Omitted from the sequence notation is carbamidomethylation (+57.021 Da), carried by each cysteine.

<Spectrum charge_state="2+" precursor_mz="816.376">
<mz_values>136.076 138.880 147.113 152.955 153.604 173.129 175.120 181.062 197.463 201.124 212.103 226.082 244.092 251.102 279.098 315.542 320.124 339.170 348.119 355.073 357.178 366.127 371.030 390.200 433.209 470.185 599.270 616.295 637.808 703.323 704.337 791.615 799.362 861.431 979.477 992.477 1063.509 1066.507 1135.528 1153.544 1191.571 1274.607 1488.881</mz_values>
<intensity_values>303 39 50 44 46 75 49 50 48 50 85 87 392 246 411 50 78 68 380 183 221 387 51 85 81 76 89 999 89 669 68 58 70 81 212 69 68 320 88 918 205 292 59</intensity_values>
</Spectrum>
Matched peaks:
136.076 → Imm-Y
147.113 → y1
173.129 → internal-SI-CO
201.124 → internal-SI
226.082 → internal-EN-H2O
244.092 → internal-EN
251.102 → a2
279.098 → b2
348.119 → b3-H2O
366.127 → b3
390.200 → y3
599.270 → y5-NH3
616.295 → y5
703.323 → y6
979.477 → y8
1066.507 → y9
1135.528 → y10-H2O
1153.544 → y10
Shortlist:
* YDSISSYISPENEK: 99%
Molecular formula: C71H106N16O28; Organism: Trichoplusia ni; Neutral mass: 1630.737 Da; Stretches of unproven order: Y1-D2, Y7-I8, P10-E11, N12-E13

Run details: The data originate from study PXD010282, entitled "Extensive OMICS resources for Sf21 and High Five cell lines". The study covers Spodoptera frugiperda and Trichoplusia ni. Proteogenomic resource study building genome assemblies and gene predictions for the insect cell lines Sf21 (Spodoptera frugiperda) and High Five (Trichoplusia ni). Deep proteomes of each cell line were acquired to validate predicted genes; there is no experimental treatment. Recorded for this sample: strain: High Five; material: cells; extract: tryptic peptides, high pH reversed-phase prefractionated; method: MaxQuant Andromeda peak list, HCD FTMS. The peptides come from proteins digested with trypsin. Fragments with a clear isotope pattern were recalculated as singly charged ions.